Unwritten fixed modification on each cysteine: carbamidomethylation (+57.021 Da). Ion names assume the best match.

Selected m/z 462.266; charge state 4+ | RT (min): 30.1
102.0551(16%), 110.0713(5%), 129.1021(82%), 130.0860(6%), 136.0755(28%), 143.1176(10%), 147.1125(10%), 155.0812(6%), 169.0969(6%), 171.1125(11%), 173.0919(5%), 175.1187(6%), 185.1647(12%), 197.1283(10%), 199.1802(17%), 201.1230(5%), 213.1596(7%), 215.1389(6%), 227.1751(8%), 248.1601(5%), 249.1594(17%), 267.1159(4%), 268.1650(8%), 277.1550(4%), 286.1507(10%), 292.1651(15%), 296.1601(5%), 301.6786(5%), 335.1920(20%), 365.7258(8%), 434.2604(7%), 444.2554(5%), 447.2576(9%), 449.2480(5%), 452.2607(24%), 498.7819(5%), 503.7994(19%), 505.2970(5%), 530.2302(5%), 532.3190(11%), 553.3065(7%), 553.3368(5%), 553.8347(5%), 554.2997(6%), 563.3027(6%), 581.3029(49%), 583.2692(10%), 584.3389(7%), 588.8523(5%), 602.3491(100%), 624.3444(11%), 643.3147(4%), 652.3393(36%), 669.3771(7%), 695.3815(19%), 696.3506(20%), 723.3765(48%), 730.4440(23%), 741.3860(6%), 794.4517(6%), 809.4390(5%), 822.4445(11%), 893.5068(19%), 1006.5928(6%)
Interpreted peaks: 602.3491 = y6, 129.1021 = y1-H2O, 581.3029 = b5-H2O, 723.3765 = b7-H2O, 652.3393 = b6-H2O, 136.0755 = imm(Y), 452.2607 = b4-H2O, 730.4440 = y7, 335.1920 = y3, 893.5068 = y8, 503.7994 = y9^2+, 249.1594 = internal LY-CO, 102.0551 = a1, 292.1651 = internal YK, 185.1647 = internal VL-CO, 822.4445 = b8-H2O, 171.1125 = internal AV, 147.1125 = y1, 143.1176 = internal AV-CO, 286.1507 = internal RE, 447.2576 = y8^2+, 365.7258 = y7^2+, 268.1650 = internal PAV, 434.2604 = y4, 584.3389 = y6-H2O, 213.1596 = internal VL, 169.0969 = internal PA, 741.3860 = b7, 130.0860 = y1-NH3, 1006.5928 = y9, 505.2970 = y5, 553.8347 = y10^2+ isotope, 173.0919 = a2, 588.8523 = y11^2+, 301.6786 = y6^2+, 553.3368 = y10^2+, 248.1601 = y2, 296.1601 = b3-H2O, 277.1550 = internal LY
Possible identities: {"EALREAAVLYKPAVSTK": "99%"}
PTMs: none
Formula: C83H140N22O25
Explained intensity: 77%
Bonds covered: 11 of 16
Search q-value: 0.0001
Observed mass: 1845.035 Da

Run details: The specimen is from Homo sapiens. Sample details: material: right atrium biopsy; clinical group: mitral valve regurgitation; fraction: 9. The digest was prepared with trypsin. The fragmentation method was HCD, and the measurements were made on Q Exactive.